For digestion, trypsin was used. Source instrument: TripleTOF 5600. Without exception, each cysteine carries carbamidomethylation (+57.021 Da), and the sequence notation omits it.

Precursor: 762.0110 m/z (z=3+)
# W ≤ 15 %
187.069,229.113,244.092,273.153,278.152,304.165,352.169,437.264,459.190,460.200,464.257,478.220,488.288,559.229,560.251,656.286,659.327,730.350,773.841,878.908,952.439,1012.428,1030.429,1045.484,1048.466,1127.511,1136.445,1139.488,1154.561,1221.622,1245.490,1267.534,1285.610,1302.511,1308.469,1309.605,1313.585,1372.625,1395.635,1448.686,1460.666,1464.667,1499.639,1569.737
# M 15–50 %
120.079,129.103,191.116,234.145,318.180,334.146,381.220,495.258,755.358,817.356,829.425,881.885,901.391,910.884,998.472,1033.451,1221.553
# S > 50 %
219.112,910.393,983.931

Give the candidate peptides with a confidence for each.
FAVFGESSSSGTEM(+15.99)NNKNFSK 0.99

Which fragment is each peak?
- y2, 234.15
- y3, 381.22
- y4, 495.26
- y8, 998.47
- y9, 1127.51
- y11, 1285.61
- y12, 1372.63
- y14^2, 773.84
- y15^2, 817.36
- y16^2, 881.89
- y17^2, 910.39
- y18^2, 983.93
- y18^3, 656.29
- y19^2, 1033.45
- b2, 219.11
- b3, 318.18
- y1-H2O, 129.10
- y4-NH3, 478.22
- y17-H2O^2, 901.39
- b12-H2O, 1139.49
- a2, 191.12
- internal VFG, 304.17
- Imm-F, 120.08